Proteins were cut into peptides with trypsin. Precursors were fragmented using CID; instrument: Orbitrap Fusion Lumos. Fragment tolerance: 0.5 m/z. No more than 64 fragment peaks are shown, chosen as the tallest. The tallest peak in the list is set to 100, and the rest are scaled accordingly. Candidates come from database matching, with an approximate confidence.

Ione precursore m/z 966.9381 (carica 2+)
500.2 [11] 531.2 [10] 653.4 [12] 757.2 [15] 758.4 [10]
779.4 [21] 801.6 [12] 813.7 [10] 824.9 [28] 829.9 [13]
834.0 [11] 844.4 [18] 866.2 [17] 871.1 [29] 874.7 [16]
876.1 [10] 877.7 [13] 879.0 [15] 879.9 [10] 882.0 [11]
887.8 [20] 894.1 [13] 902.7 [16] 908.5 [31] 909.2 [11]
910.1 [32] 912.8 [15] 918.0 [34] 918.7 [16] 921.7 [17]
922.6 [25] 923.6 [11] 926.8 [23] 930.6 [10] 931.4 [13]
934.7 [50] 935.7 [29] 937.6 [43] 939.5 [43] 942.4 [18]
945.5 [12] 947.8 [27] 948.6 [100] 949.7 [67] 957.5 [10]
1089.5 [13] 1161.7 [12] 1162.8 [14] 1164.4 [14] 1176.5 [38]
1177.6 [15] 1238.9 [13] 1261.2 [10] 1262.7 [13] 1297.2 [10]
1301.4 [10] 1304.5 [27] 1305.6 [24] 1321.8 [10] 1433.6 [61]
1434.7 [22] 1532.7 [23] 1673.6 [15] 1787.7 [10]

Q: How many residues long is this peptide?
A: Number of residues: 17.

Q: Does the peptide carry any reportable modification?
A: Yes, it carries dioxidation on M10 and oxidation on M12.

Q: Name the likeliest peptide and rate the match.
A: NATNVEQSFM(diox)TM(ox)AAEIK
Estimated probability: 90%

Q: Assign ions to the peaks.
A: 500.2: b(5)+ | 531.2: y(5)+ | 757.2: b(7)+ | 779.4: y(7)+ | 844.4: b(8)+ | 910.1: y(16)++ | 942.4: y(8)+ | 1089.5: y(9)+ | 1176.5: y(10)+ | 1177.6: y(10)+ 13C | 1304.5: y(11)+ | 1305.6: y(11)+ 13C | 1433.6: y(12)+ | 1434.7: y(12)+ 13C | 1532.7: y(13)+ | 1673.6: b(15)+

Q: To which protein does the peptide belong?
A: Ras-related protein Rab-1A (RAB1A, P62820, Homo sapiens), residues 157 to 173.